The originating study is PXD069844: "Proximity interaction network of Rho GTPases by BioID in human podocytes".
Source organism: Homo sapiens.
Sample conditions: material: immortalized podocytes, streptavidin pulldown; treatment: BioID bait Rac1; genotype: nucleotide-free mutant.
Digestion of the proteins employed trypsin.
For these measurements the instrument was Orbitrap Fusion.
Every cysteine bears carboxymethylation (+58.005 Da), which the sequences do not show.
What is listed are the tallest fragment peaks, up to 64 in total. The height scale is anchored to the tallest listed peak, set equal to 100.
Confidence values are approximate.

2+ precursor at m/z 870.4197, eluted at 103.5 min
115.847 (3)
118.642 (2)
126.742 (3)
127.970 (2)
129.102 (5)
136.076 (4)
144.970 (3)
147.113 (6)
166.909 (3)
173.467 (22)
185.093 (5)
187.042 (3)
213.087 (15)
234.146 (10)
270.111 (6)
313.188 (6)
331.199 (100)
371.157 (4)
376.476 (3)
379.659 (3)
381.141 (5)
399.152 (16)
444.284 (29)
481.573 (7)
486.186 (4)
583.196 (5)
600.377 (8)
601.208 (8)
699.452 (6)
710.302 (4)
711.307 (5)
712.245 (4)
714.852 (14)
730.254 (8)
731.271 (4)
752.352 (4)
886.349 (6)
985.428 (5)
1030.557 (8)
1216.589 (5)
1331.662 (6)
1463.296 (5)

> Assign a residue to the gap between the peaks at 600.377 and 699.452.
The spacing comes out at 99.075. That corresponds to valine (V), residue mass 99.068.

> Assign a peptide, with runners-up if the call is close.
(-17.03)-QVTPDGESDEVGVIPSK (confidence 0.99)

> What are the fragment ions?
129.102  y(1)-18
147.113  y(1)
185.093  internal PS
213.087  internal PD
234.146  y(2)
270.111  internal PDG
313.188  y(3)-18
331.199  y(3)
371.157  internal TPDG
399.152  internal PDGE
444.284  y(4)
486.186  internal PDGES
600.377  y(6)
699.452  y(7)
710.302  b(7)
714.852  y(14)(2+)
1030.557  y(10)

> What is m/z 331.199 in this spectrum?
The ion y(3) accounts for m/z 331.199: the last 3 residues (PSK), charge 1+.

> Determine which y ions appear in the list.
y1, y2, y3, y4, y6, y7, y10 and y14.

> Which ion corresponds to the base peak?
mz=331.199; ion=y(3); description=the last 3 residues (PSK), charge 1+